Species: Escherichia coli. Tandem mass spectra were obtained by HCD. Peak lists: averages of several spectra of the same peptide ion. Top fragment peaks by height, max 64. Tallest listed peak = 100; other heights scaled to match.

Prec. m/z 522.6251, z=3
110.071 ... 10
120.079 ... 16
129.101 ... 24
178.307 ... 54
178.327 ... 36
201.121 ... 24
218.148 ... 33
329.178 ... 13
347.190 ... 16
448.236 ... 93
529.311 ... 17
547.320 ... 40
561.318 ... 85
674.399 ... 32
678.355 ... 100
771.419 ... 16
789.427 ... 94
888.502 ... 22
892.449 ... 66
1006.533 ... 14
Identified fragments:
218.148: y2 +AK
347.190: y3 +E
448.236: y4 +T
561.318: y5 +L
674.399: y6 +L
789.427: y7 +D
888.502: y8 +V
547.320: b5
678.355: b6 +M
892.449: b8 +VD
129.101: y1-H2O
201.121: y2-NH3
329.178: y3-H2O
771.419: y7-H2O
529.311: b5-H2O
120.079: F immonium
Putative peptide: KLAFSMVDLLTEAK, 99%
Organism: Escherichia coli